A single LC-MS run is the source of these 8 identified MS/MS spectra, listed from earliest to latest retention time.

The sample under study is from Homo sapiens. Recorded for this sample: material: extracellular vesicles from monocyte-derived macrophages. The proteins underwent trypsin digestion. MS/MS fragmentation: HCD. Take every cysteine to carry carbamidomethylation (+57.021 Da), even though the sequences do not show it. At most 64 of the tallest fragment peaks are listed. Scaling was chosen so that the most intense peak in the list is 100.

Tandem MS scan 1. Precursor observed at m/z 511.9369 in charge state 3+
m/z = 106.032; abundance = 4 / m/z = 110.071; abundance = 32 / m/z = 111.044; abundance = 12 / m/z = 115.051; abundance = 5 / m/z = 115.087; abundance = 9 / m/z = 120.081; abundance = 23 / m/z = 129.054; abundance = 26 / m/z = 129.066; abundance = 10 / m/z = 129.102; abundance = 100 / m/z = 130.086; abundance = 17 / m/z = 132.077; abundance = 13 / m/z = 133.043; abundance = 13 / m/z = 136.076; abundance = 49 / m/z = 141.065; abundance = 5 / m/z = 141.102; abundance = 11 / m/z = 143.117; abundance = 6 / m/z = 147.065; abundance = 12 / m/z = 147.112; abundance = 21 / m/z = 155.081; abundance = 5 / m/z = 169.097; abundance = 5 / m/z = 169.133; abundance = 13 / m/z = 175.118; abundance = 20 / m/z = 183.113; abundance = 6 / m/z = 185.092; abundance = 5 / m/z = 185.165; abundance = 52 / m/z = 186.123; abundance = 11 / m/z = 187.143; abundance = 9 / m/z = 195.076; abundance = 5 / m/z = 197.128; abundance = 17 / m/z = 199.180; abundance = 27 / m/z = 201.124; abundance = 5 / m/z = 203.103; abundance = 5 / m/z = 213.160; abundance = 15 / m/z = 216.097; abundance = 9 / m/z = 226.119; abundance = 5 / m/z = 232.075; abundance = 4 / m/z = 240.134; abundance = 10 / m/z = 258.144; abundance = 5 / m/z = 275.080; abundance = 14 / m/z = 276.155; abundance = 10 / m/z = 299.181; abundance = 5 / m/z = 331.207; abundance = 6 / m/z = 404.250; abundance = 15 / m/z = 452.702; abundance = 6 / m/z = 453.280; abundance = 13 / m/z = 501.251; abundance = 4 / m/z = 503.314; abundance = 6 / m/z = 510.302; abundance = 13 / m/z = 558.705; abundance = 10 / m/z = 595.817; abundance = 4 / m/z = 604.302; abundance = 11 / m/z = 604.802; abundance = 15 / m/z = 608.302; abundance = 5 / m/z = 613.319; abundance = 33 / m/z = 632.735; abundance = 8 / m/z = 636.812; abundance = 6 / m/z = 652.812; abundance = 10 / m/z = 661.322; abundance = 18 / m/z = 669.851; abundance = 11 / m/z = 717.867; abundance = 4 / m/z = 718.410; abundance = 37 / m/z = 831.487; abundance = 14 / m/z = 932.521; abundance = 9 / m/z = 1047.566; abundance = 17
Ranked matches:
1) VLNCDTISQVKEK - 99%
From protein: Plexin-B2 (PLXNB2, O15031); Residues: 1481-1493
Fragment annotation: {"147.112": "y1", "276.155": "y2", "404.250": "y3", "503.314": "y4", "718.410": "y6", "831.487": "y7", "1047.566": "y9", "604.302": "y10(2+)", "661.322": "y11(2+)", "717.867": "y12(2+)", "213.160": "b2", "129.102": "y1-18", "130.086": "y1-17", "258.144": "y2-18", "652.812": "y11-17(2+)", "185.165": "a2", "133.043": "immonium C(cam)", "604.802": "y10(2+) 13C"}

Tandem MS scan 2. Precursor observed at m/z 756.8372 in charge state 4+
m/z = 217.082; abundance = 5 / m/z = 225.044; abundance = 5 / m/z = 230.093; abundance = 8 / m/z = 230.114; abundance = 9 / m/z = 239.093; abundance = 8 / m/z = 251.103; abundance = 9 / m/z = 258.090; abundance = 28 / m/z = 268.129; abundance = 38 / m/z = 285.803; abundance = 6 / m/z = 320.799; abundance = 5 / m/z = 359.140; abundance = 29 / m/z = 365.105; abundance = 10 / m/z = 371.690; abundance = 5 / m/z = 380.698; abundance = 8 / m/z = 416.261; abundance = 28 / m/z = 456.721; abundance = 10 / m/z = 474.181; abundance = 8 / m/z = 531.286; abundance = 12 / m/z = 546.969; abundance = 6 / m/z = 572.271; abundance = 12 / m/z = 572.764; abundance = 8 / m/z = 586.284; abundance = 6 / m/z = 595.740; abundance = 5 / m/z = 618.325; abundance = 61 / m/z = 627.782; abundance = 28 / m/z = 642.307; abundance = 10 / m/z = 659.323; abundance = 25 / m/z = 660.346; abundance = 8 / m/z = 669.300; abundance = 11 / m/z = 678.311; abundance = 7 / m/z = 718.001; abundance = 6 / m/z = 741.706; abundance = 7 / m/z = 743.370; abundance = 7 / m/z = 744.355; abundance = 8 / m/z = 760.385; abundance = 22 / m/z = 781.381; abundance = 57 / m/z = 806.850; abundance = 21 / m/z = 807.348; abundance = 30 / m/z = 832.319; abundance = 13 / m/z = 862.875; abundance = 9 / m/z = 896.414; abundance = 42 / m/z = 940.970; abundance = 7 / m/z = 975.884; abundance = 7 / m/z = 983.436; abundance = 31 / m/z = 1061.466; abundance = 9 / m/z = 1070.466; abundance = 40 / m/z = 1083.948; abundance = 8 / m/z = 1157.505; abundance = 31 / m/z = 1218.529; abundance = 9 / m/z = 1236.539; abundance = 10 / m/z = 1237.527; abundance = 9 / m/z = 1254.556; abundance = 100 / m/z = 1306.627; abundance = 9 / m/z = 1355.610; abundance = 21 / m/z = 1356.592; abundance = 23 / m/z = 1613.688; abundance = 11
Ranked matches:
1) [Acetyl]-M[Oxidation]KSSSSVTTSETQPCTPSSSDYSDLQR - 90%
From protein: Vasodilator-stimulated phosphoprotein (VASP, P50552); Residues: 320-346
Fragment annotation: {"416.261": "y3", "531.286": "y4", "618.325": "y5", "781.381": "y6", "896.414": "y7", "983.436": "y8", "1070.466": "y9", "1157.505": "y10", "1254.556": "y11", "627.782": "y11(2+)", "1355.610": "y12", "678.311": "y12(2+)", "806.850": "y14(2+)", "1236.539": "y11-18", "1237.527": "y11-17", "669.300": "y12-18(2+)", "217.082": "internal-SE", "230.093": "internal-PC-28", "230.114": "internal-TQ", "251.103": "internal-YS", "258.090": "internal-PC", "359.140": "internal-PCT", "474.181": "internal-PSSSD", "807.348": "y14(2+) 13C"}

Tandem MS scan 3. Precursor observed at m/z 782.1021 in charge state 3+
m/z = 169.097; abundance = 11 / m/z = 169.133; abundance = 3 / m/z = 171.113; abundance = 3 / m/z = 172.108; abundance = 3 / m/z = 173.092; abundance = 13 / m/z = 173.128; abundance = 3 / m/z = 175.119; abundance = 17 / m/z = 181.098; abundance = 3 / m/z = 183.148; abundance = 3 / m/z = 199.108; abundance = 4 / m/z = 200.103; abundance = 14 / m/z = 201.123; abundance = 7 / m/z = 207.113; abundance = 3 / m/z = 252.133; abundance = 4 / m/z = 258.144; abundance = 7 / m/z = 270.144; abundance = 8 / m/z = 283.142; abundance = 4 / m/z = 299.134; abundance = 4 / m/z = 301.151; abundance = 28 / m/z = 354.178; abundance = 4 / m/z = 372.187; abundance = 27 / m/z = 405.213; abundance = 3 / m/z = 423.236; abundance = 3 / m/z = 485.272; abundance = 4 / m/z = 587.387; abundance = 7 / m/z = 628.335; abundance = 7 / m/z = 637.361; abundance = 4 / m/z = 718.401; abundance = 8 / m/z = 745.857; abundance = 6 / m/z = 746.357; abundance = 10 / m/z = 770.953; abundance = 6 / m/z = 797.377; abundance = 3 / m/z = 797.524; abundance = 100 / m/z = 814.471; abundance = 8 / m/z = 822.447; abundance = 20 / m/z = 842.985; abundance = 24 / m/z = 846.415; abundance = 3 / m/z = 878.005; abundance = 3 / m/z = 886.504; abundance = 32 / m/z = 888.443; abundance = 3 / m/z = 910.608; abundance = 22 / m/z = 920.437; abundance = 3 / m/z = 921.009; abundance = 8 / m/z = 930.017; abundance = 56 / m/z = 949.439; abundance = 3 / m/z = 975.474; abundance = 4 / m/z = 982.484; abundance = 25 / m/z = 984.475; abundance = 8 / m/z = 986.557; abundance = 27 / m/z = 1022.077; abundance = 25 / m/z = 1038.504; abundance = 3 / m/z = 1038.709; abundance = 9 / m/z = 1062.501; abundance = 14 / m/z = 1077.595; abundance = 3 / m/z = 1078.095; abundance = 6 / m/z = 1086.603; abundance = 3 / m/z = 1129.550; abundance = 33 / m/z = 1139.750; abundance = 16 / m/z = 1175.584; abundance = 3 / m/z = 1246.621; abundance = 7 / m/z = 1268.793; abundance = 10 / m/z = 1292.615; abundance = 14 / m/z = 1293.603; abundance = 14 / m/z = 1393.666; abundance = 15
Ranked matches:
1) TAQALSSGSGSQETKIPISLVLR isolated at M+1 - 90%
From protein: Serine/threonine-protein kinase OSR1 (OXSR1, O95747); Residues: 417-439
Fragment annotation: {"175.119": "y1", "587.387": "y5", "797.524": "y7", "910.608": "y8", "1038.709": "y9", "1139.750": "y10", "1268.793": "y11", "770.953": "y14(2+)", "814.471": "y15(2+)", "842.985": "y16(2+)", "886.504": "y17(2+)", "930.017": "y18(2+)", "986.557": "y19(2+)", "1022.077": "y20(2+)", "173.092": "b2", "301.151": "b3", "372.187": "b4", "485.272": "b5", "921.009": "y18-18(2+)", "1077.595": "y21-17(2+)", "283.142": "b3-18", "354.178": "b4-18", "172.108": "internal-AQ-28", "173.128": "internal-LS-28", "200.103": "internal-AQ", "201.123": "internal-LS", "1078.095": "y21-17(2+) 13C"}

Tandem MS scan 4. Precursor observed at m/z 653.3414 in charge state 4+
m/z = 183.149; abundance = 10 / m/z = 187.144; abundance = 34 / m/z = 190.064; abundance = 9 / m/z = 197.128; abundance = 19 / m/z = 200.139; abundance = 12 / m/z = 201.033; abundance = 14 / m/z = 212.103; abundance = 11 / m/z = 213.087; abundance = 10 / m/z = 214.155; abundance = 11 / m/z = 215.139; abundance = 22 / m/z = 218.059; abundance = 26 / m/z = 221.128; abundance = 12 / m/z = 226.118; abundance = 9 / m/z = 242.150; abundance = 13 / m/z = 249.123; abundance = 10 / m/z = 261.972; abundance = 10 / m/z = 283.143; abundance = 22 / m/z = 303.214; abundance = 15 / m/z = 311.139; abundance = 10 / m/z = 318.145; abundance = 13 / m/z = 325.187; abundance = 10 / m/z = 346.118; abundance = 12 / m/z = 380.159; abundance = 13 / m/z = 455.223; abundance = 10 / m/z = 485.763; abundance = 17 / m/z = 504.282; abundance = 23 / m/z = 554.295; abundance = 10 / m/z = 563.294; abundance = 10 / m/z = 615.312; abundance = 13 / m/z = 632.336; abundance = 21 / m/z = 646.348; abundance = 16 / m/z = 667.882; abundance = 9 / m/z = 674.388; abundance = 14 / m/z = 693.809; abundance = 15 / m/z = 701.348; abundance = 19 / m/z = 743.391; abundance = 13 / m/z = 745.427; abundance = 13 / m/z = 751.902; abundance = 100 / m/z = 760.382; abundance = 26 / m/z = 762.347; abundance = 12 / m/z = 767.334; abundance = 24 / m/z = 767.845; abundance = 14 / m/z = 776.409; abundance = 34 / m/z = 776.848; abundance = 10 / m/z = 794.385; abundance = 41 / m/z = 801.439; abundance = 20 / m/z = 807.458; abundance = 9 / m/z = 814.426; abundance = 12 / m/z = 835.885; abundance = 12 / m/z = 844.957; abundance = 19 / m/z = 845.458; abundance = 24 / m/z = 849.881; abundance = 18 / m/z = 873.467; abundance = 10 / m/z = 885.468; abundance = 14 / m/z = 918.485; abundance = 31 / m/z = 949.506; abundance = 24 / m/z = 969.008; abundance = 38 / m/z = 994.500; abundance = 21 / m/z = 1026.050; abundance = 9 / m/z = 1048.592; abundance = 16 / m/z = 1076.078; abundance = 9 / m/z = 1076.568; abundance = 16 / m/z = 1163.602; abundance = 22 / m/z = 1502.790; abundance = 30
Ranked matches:
1) GCQLTITFSVPNKDVFQELEKR isolated at M+1 - 90%
From protein: Kynureninase (KYNU, Q16719); Residues: 400-421
Fragment annotation: {"303.214": "y2", "674.388": "y5", "949.506": "y7", "1048.592": "y8", "1163.602": "y9", "646.348": "y10(2+)", "1502.790": "y12", "751.902": "y12(2+)", "801.439": "y13(2+)", "844.957": "y14(2+)", "918.485": "y15(2+)", "969.008": "y16(2+)", "1076.078": "y18(2+)", "218.059": "b2", "346.118": "b3", "743.391": "y12-17(2+)", "190.064": "a2", "455.223": "internal-PNKD", "554.295": "internal-PNKDV", "845.458": "y14(2+) 13C"}

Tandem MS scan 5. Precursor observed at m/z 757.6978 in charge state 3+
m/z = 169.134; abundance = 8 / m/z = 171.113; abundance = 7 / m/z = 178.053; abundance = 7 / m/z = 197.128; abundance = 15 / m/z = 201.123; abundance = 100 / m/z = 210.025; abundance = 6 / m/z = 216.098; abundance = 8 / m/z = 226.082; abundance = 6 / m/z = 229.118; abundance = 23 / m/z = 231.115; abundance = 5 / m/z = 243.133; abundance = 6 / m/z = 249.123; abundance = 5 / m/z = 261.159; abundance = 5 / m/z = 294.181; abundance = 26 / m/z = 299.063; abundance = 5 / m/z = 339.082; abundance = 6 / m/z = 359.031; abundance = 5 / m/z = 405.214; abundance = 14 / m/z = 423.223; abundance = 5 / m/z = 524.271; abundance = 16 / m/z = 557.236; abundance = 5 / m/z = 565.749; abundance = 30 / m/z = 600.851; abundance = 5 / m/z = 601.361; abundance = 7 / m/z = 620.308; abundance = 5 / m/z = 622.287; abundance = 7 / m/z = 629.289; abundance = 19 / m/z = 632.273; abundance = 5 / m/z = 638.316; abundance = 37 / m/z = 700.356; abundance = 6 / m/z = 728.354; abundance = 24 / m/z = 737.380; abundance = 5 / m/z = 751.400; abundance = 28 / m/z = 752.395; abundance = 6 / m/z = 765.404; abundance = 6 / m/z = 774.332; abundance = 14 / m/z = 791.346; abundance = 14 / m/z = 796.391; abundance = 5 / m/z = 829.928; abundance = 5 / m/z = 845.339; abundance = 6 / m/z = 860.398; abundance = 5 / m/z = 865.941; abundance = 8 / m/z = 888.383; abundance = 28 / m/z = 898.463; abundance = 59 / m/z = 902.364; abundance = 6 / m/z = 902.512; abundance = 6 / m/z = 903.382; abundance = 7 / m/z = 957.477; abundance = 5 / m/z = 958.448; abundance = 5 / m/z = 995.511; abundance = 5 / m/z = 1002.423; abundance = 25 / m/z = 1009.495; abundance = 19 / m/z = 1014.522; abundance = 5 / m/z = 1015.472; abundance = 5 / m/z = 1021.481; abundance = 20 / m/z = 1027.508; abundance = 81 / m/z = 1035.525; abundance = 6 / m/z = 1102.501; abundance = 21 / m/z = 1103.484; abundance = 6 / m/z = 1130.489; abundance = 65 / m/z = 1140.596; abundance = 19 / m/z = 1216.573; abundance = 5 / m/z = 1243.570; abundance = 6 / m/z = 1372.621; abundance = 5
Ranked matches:
1) DLEDRVCNQIEFLNTEFK isolated at M+1 - 90%
From protein: Interferon-induced protein with tetratricopeptide repeats 3 (IFIT3, O14879); Residues: 33-50
Fragment annotation: {"294.181": "y2", "423.223": "y3", "524.271": "y4", "638.316": "y5", "751.400": "y6", "898.463": "y7", "1027.508": "y8", "1140.596": "y9", "1021.481": "y16(2+)", "229.118": "b2", "629.289": "b5", "728.354": "b6", "888.383": "b7", "1002.423": "b8", "1130.489": "b9", "565.749": "b9(2+)", "1243.570": "b10", "622.287": "b10(2+)", "1372.621": "b11", "405.214": "y3-18", "620.308": "y5-18", "1009.495": "y8-18", "557.236": "b9-17(2+)", "201.123": "a2", "216.098": "internal-NT", "243.133": "internal-LE", "261.159": "internal-FL"}

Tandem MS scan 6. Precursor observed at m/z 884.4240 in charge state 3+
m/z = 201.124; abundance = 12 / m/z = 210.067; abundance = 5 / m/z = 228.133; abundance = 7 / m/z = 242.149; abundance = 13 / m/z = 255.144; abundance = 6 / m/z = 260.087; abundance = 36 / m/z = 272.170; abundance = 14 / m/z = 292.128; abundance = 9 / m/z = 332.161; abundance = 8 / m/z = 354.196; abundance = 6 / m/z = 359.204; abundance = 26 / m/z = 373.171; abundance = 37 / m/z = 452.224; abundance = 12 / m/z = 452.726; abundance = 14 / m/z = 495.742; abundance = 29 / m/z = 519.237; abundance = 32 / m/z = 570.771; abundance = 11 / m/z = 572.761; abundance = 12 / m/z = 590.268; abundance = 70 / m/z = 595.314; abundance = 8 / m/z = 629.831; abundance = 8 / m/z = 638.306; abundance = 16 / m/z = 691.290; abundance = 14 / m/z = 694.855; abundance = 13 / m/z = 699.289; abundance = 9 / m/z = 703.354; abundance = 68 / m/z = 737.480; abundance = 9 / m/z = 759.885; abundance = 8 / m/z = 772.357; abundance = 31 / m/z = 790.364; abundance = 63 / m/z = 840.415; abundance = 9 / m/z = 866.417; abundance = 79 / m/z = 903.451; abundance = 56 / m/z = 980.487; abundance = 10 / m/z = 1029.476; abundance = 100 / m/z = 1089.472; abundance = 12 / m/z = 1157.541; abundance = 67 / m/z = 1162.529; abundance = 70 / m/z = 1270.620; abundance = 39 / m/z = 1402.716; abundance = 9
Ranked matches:
1) [Acetyl]-M[Oxidation]VEEYSVLSGDILQYYLACSPR - 90%
From protein: Protein tweety homolog 3 (TTYH3, Q9C0H2); Residues: 281-302
Fragment annotation: {"272.170": "y2", "359.204": "y3", "519.237": "y4", "590.268": "y5", "703.354": "y6", "866.417": "y7", "1029.476": "y8", "1157.541": "y9", "1270.620": "y10", "255.144": "y2-17", "201.124": "internal-LS", "242.149": "internal-LQ", "260.087": "internal-SGD", "292.128": "internal-QY", "373.171": "internal-LSGD"}

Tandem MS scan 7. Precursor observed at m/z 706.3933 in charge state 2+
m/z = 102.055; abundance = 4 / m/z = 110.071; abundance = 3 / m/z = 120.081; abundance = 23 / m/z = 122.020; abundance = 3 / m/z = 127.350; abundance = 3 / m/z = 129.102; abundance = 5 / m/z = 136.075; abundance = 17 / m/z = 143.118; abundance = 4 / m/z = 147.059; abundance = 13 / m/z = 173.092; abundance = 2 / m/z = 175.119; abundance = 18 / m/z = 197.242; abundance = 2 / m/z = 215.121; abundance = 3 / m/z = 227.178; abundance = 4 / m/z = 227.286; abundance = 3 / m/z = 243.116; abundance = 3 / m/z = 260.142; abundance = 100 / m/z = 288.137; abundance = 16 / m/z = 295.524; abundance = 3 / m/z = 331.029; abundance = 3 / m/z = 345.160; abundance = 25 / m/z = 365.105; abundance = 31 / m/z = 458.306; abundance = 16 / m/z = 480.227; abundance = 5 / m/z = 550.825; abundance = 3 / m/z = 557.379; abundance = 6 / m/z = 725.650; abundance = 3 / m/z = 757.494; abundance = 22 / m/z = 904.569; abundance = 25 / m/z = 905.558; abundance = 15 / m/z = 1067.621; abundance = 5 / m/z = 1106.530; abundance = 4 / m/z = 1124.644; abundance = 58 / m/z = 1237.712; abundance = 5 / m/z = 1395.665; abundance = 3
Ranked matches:
1) [Carbamyl]-MLGYFSLVGLLR - 99%
From protein: Eukaryotic translation initiation factor 3 subunit L (EIF3L, Q9Y262); Residues: 268-279
Fragment annotation: {"175.119": "y1", "458.306": "y4", "557.379": "y5", "757.494": "y7", "904.569": "y8", "1067.621": "y9", "1124.644": "y10", "1237.712": "y11", "288.137": "b2", "345.160": "b3", "147.059": "a1", "260.142": "a2", "120.081": "immonium F", "136.075": "immonium Y"}

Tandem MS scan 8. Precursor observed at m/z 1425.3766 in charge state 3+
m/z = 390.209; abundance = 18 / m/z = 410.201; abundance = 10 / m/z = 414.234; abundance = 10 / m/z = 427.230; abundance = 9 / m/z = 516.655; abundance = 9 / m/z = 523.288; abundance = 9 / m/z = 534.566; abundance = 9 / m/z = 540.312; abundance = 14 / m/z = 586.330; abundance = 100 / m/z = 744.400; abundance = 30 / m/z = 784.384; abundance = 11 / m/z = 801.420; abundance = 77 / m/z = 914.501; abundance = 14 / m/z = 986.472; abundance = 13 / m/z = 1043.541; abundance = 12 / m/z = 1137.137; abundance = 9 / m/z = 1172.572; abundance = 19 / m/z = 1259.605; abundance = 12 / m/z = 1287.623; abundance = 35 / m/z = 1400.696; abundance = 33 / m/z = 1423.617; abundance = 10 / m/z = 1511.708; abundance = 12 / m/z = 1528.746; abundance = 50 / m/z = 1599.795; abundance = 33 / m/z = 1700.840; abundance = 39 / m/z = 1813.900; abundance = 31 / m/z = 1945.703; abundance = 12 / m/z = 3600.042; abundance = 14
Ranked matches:
1) QGQIIYNWQGAQSTQDEVAASAILTAQLDEELGGTPVQSR isolated at M+1 - 90%
From protein: Gelsolin (GSN, P06396); Residues: 486-525
Fragment annotation: {"390.209": "y3", "586.330": "y5", "744.400": "y7", "801.420": "y8", "914.501": "y9", "1043.541": "y10", "1172.572": "y11", "1287.623": "y12", "1400.696": "y13", "1528.746": "y14", "1599.795": "y15", "1700.840": "y16", "1813.900": "y17", "427.230": "b4", "540.312": "b5", "1259.605": "b11", "784.384": "y8-17", "1511.708": "y14-17", "410.201": "b4-17", "523.288": "b5-17", "986.472": "b8-17", "414.234": "internal-LTAQ"}